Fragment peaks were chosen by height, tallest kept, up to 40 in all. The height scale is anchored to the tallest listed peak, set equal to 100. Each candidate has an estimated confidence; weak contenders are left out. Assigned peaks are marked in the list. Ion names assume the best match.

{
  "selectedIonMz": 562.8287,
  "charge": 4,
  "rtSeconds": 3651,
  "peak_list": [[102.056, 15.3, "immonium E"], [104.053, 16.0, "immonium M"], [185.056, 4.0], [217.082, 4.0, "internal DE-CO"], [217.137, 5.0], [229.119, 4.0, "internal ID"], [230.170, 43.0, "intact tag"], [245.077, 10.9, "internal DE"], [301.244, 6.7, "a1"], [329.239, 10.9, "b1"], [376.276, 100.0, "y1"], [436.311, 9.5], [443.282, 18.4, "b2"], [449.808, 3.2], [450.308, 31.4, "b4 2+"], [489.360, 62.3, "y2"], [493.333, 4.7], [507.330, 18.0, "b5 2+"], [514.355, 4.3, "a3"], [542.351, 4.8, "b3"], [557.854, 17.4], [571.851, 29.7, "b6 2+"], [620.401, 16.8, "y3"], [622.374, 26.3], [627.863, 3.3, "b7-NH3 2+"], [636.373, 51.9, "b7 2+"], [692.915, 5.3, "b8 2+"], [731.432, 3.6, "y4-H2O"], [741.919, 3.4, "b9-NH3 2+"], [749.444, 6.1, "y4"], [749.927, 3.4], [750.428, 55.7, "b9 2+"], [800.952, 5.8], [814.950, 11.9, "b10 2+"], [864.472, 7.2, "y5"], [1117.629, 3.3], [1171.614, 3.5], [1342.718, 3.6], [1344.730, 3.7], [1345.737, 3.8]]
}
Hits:
- (+229.16)-VNVK(+229.16)NEEIDEMIK(+229.16) - 99%
Mods: a TMT 6/10/11-plex tag on the N-terminus, a TMT 6/10/11-plex tag on K4 and a TMT 6/10/11-plex tag on K13
Formula: C90[13C]12H173N20[15N]3O30S
Mass error: +4.6 ppm
Intensity explained: 85%
Protein: Myosin regulatory light chain 2, ventricular/cardiac muscle isoform (Myl2, P51667)
Organism: Mus musculus
Precursor neutral mass: 2247.286 Da

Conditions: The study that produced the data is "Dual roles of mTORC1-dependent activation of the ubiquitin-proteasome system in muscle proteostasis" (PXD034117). The sample originates from Mus musculus. Sample details: material: skeletal muscle. The digesting enzyme was trypsin. What were the spectra measured on? Q Exactive HF.